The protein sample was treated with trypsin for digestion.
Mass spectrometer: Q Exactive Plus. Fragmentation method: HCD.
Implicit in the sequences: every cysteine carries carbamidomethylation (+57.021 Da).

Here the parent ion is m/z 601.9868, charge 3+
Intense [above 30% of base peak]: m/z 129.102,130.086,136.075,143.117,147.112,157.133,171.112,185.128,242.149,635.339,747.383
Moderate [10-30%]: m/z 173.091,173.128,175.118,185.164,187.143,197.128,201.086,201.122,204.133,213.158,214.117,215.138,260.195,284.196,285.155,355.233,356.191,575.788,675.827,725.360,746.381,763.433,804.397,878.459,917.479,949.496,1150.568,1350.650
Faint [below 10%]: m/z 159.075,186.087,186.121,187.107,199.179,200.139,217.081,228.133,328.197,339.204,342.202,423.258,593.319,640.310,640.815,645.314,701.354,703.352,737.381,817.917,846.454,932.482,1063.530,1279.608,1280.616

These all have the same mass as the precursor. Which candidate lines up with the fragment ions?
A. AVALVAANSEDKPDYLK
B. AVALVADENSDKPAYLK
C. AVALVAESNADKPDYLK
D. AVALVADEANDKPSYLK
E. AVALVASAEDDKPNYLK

AVALVAESNADKPDYLK, labeled C. Matched b and y ions per candidate: 14 for A, 11 for B, 18 for C, 11 for D and 11 for E.

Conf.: 99%
Peak annotations:
143.12 → a2
171.11 → b2
129.10 → y1-H2O
147.11 → y1
242.15 → b3
136.08 → Imm-Y
185.13 → int. AL
130.09 → y1-NH3
157.13 → int. AL-CO
635.34 → y5
675.83 → y12^2
725.36 → y13^2
185.16 → int. LV-CO
1150.57 → y10
284.20 → int. VAL
763.43 → y6
260.20 → y2
201.09 → int. AE
1350.65 → y12
173.09 → int. AE-CO
213.16 → int. LV
878.46 → y7
949.50 → y8
575.79 → y10^2
355.23 → b4
423.26 → y3
1063.53 → y9
217.08 → int. ES
640.82 → y11^2+i
186.09 → int. NA
1280.62 → y11+i
640.31 → y11^2
1279.61 → y11